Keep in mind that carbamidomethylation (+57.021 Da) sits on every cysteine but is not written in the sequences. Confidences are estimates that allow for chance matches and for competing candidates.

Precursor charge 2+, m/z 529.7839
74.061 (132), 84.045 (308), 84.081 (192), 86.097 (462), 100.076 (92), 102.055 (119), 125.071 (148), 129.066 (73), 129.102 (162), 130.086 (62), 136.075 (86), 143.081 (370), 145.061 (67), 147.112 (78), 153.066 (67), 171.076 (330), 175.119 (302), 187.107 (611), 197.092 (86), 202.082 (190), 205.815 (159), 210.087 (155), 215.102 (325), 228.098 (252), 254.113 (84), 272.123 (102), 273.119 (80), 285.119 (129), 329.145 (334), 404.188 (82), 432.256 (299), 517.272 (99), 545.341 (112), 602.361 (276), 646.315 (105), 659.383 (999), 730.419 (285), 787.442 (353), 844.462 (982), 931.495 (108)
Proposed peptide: [Delta:H(2)C(2)]-TSGGAGGLGSLR
Reliability: fairly high
Calculated monoisotopic mass: 1057.5516 Da | Backbone bonds with an ion: 9 of 11 | Species: Mus musculus | Precursor neutral mass: 1057.553 Da | Stretches of unproven order: G9-L11
What each peak is:
74.061 132 T immonium
84.045 308 ?
84.081 192 ?
86.097 462 L/I immonium
100.076 92 a1
102.055 119 ?
125.071 148 ?
129.066 73 internal-GA
129.102 162 ?
130.086 62 ?
136.075 86 ?
143.081 370 ?
145.061 67 internal-SG
147.112 78 ?
153.066 67 ?
171.076 330 ?
175.119 302 y1
187.107 611 a2
197.092 86 b2-H2O
202.082 190 internal-SGG
205.815 159 ?
210.087 155 ?
215.102 325 b2
228.098 252 ?
254.113 84 b3-H2O
272.123 102 b3
273.119 80 internal-SGGA
285.119 129 ?
329.145 334 b4
404.188 82 ?
432.256 299 y4
517.272 99 ?
545.341 112 y5
602.361 276 y6
646.315 105 ?
659.383 999 y7
730.419 285 y8
787.442 353 y9
844.462 982 y10
931.495 108 y11

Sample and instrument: Derived from Mus musculus. Experimental condition: genotype: wild type; treatment: IgG control pull-down. The enzyme used for digestion was trypsin. Note that the data were acquired on Q Exactive with HCD fragmentation.